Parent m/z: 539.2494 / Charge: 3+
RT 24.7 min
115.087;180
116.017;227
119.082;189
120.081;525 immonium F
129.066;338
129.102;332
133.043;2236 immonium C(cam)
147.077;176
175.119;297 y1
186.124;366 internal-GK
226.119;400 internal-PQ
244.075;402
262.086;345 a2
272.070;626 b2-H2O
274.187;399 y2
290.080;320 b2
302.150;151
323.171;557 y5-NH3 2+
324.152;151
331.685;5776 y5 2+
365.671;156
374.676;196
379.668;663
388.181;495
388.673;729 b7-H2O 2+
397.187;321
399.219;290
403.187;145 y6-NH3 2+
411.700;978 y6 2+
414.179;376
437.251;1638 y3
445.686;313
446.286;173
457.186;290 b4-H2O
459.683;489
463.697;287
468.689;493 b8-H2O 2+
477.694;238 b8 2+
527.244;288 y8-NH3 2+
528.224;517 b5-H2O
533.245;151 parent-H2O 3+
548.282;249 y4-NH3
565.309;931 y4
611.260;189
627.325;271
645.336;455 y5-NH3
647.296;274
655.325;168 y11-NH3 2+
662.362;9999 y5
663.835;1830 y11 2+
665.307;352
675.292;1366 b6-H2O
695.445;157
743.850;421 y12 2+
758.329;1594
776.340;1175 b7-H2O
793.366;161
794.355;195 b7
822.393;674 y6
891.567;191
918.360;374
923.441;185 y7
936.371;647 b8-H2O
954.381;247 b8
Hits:
- EC(cam)GKAFTC(cam)PQYVR | 99%
Modifications: carbamidomethylation on C2 and carbamidomethylation on C8
Elemental formula: C69H106N20O21S2
Explained intensity: 79%
Backbone bonds with an ion: 9 of 12
Measured neutral mass: 1614.726 Da

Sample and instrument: Experimental condition: run type: standard. Peptide fragmentation: HCD. Origin: chemical peptide synthesis.